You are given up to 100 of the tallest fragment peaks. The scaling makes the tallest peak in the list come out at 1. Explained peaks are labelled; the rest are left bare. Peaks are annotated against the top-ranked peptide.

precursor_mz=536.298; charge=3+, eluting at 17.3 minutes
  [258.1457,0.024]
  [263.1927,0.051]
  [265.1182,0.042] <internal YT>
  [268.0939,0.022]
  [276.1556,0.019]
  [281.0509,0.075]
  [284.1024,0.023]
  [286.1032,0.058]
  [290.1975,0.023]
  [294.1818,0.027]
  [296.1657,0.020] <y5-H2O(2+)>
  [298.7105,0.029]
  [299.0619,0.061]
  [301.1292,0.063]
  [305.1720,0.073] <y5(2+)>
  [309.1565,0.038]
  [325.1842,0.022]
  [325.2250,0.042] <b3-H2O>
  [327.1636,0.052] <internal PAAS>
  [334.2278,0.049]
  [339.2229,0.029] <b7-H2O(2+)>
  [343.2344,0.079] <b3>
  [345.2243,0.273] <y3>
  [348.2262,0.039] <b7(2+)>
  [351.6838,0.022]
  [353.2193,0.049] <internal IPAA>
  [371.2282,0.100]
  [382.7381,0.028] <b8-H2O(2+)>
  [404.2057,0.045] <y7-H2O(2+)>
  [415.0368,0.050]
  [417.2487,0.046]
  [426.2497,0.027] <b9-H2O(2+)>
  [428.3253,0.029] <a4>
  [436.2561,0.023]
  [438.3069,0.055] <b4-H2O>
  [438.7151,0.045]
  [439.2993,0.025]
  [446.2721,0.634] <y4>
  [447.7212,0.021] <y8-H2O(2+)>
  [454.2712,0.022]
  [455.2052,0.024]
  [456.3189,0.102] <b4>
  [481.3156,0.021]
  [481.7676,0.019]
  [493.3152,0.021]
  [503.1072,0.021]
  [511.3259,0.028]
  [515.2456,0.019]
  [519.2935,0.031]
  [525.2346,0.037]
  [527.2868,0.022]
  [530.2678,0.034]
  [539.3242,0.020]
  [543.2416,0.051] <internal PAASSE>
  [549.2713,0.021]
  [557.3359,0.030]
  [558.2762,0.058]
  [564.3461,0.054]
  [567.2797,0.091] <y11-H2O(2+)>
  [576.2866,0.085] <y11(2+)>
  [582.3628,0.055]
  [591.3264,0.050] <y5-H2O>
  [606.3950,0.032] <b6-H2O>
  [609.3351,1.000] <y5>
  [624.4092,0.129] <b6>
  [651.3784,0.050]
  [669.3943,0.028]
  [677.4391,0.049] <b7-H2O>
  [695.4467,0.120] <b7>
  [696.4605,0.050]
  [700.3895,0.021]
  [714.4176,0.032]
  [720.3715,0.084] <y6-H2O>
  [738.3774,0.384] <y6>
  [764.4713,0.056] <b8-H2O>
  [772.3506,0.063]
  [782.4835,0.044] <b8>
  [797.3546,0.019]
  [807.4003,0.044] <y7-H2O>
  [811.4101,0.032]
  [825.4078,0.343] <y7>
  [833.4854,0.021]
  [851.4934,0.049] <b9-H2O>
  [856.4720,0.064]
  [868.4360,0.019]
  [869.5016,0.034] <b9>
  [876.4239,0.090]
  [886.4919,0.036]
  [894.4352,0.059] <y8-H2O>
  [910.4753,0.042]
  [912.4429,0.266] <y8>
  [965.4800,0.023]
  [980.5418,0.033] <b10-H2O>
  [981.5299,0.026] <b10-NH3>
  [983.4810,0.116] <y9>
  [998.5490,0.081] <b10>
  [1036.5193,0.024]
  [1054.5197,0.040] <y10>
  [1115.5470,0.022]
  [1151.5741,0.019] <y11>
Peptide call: LKTIPAASSEYTVAR
Posterior probability: 0.99
Calculated mass: 1605.8726 Da; Matched intensity: 70%; Cleavages seen: 10 of 14; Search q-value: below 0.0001; Measured neutral mass: 1605.872 Da; Order taken from the database: L1-T3, V13-R15

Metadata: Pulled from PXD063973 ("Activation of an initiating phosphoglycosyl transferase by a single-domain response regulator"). Material from Myxococcus xanthus DK 1622 was analysed. Recorded for this sample: strain: DK1622 background; material: cells. For digestion, trypsin was used. Fragmentation was carried out by HCD, with Orbitrap Exploris 480 as the instrument.